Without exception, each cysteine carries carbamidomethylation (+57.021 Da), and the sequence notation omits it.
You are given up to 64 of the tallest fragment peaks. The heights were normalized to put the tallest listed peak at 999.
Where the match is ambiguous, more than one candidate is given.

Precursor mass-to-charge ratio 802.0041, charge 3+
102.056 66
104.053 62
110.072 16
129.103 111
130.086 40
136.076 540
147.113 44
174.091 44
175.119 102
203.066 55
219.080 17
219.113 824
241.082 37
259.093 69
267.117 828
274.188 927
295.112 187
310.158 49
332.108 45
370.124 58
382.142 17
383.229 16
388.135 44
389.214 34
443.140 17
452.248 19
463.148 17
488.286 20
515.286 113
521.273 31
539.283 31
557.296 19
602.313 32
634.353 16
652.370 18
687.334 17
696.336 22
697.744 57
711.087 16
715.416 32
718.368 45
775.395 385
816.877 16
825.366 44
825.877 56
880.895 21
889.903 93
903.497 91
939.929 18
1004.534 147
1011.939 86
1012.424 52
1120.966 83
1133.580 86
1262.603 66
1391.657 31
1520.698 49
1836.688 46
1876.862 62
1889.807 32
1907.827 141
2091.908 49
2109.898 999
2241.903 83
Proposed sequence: YMSDEEEEEEETKGTEVDVR [firm]
Theoretical neutral mass: 2402.9908 Da
Precursor error: -0.1 ppm
Intensity explained: 75%
Bond coverage: 18 of 19
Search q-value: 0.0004
Taxon: Trypanosoma brucei
Measured neutral mass: 2402.990 Da
Ion assignments: {"y18": 2109.898, "y2": 274.188, "a2": 267.117, "Imm-Y": 136.076, "y7": 775.395, "b2": 295.112, "y9": 1004.534, "y16": 1907.827, "y1": 175.119, "y15++": 889.903, "y8": 903.497, "y17++": 1011.939, "y10": 1133.580, "y19++": 1120.966, "internal-EE": 259.093, "Imm-E": 102.056, "y11": 1262.603, "Imm-M": 104.053, "internal-EEE-H2O": 370.124, "internal-SD": 203.066, "y18-H2O": 2091.908, "y13": 1520.698, "y6": 718.368, "internal-SDE": 332.108, "y14++": 825.366, "internal-EEE": 388.135, "internal-EE-H2O": 241.082, "y3": 389.214, "y16-H2O": 1889.807, "y12": 1391.657, "y12++": 696.336, "y15-H2O++": 880.895, "y4": 488.286, "y8++": 452.248, "internal-MSDE": 463.148, "y12-H2O++": 687.334, "internal-MS": 219.080, "b3": 382.142, "y14-NH3++": 816.877}

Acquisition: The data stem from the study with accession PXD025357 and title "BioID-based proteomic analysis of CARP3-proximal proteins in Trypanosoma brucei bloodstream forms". Species of origin: Trypanosoma brucei. The digest was prepared with trypsin. The spectra were recorded on Q Exactive. Fragment m/z values are singly charged equivalents where a charge could be assigned, and as recorded otherwise.